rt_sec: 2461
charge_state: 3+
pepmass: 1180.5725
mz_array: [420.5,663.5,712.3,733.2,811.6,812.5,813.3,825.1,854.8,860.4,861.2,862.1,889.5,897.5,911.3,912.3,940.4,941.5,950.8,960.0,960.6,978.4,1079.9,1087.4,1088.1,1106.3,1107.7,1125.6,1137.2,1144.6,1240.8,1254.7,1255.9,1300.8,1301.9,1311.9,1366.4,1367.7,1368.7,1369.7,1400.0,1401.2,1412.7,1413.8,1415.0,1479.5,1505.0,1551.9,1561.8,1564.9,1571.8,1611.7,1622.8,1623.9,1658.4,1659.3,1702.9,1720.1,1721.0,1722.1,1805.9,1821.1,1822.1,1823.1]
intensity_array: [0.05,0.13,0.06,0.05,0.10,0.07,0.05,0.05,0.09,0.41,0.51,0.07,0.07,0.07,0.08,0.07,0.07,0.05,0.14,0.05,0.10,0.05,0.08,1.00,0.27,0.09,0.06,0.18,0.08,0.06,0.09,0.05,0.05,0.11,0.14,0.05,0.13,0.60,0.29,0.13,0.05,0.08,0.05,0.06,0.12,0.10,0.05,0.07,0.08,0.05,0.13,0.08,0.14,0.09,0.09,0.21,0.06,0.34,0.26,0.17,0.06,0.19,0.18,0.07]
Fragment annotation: {"663.5": "y5", "712.3": "b6", "733.2": "b13++", "811.6": "b7", "825.1": "y22+++", "854.8": "b15++", "860.4": "y15++", "889.5": "y7-H2O", "911.3": "b16++", "940.4": "b8", "941.5": "b8 isotope", "950.8": "b17-H2O++", "960.6": "y8-H2O", "978.4": "y8", "1087.4": "y19++", "1106.3": "b20-H2O++ or y29+++", "1107.7": "y9-H2O", "1125.6": "y9", "1240.8": "y10", "1254.7": "b11", "1300.8": "y23++", "1311.9": "y11", "1367.7": "b12", "1368.7": "b12 isotope", "1412.7": "y12", "1413.8": "y12 isotope", "1415.0": "y25++", "1622.8": "y14", "1623.9": "y14 isotope", "1658.4": "y29++", "1702.9": "y15-NH3", "1720.1": "y15", "1721.0": "y15 isotope", "1821.1": "b16", "1822.1": "b16 isotope"}
Hits: {"SHC(+57.02)IAE(+14.02)VEKDAIPENLPPLTADFAEDKD(+14.02)VC(+57.02)K": "35%", "SHC(+57.02)IAE(+14.02)VEKDAIPENLPPLTADFAE(+14.02)DKDVC(+57.02)K": "15%", "SHC(+57.02)IAE(+14.02)VEKDAIPENLPPLTADFAEDK(+14.02)DVC(+57.02)K": "15%", "SHC(+57.02)IAE(+14.02)VEKDAIPENLPPLTADFAED(+14.02)KDVC(+57.02)K": "10%"}
Too few site-determining ions to place the modification firmly.

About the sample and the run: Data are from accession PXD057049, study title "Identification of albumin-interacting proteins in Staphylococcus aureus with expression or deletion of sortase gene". organism=Staphylococcus aureus. Conditions of this sample: genotype: srtA deletion; treatment: albumin bait; extract: albumin pull-down. The proteins underwent trypsin digestion. These are CID spectra acquired on LTQ Orbitrap Elite. MS2 resolution: low (0.5 m/z tolerance).